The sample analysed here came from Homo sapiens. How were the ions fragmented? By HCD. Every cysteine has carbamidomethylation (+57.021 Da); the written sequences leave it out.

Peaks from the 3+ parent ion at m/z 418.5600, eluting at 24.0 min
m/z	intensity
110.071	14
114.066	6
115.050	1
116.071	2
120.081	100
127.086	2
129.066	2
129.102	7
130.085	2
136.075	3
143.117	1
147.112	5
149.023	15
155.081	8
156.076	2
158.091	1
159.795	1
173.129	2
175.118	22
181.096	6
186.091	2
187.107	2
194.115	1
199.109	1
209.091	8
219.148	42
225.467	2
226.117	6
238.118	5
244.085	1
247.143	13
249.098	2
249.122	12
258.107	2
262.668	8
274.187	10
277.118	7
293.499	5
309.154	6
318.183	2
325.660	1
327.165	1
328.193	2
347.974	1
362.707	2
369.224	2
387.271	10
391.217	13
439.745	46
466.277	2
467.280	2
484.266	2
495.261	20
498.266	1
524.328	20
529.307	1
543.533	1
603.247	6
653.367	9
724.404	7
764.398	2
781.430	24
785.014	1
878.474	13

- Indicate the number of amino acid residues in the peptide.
  Peptide length = 11 residues.

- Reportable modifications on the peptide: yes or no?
  None.

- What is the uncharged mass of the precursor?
  1252.658 Da, found by subtracting 1.00728 from the m/z and multiplying the difference by 3.

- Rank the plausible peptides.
  VFEPGAEHIVR
Posterior probability: 99%

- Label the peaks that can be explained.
  110.071 (immonium H), 120.081 (immonium F), 127.086 (int. PG-CO), 129.066 (int. GA), 155.081 (int. PG), 158.091 (y1-NH3), 175.118 (y1), 219.148 (a2), 226.117 (int. PGA), 247.143 (b2), 249.122 (int. FE-CO), 258.107 (int. GAE), 262.668 (y4++), 274.187 (y2), 277.118 (int. FE), 293.499 (y8+++), 318.183 (y5-H2O++), 362.707 (y6++), 387.271 (y3), 391.217 (y7++), 439.745 (y8++), 495.261 (y9-H2O++), 524.328 (y4), 653.367 (y5), 724.404 (y6), 764.398 (y7-NH3), 781.430 (y7), 878.474 (y8)